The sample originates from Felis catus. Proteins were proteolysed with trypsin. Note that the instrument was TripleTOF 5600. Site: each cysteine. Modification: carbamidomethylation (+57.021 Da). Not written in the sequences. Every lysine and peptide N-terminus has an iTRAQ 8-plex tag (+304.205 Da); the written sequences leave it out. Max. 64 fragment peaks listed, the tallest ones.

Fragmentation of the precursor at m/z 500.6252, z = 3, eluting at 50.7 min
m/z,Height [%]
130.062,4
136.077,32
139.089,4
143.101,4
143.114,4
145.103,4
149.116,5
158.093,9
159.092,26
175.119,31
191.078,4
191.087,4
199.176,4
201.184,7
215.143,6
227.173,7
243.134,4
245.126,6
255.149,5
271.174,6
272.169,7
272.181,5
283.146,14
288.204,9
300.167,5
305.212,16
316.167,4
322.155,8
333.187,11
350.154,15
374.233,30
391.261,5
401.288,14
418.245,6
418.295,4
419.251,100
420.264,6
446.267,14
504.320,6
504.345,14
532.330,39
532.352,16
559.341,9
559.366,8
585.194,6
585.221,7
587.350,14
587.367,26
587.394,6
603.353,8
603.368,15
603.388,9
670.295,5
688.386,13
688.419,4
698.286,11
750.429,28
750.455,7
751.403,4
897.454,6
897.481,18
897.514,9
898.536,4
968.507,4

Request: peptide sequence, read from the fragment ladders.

Precursor neutral mass is 1498.854 Da (m/z 500.6252, charge state 3+).

y ladder, read from the C-terminal end, beginning with water plus a proton (19.018):
y1 175.119: +156.101 = R
y2 288.204: +113.085 = L/I
y3 401.288: +113.084 = L/I
y4 587.367: +186.079 = W
y5 750.429: +163.062 = Y
y6 897.514: +147.085 = F
Last y ion to MH+: 602.35 = residues not identified by this step

b series, N-terminal residue first, counted from a proton (1.007):
b1 419.251: +418.244 = N with the terminal +304.21
b2 532.330: +113.079 = L/I
b3 603.368: +71.038 = A
b4 750.455: +147.087 = F

So the match is NLAFYWILR, and its mass works out to 1498.860 Da. The ladders do not distinguish L from I.

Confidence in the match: secure, 99%
Peak labels: 419.251 = b1, 532.330 = b2, 136.077 = immonium Y, 175.119 = y1, 750.429 = y5, 587.367 = y4, 159.092 = immonium W, 305.212 = tag ion, 603.368 = b3, 504.345 = a2, 401.288 = y3, 158.093 = y1-NH3, 288.204 = y2, 897.514 = y6, 227.173 = internal IL, 750.455 = b4, 271.174 = y2-NH3, 391.261 = a1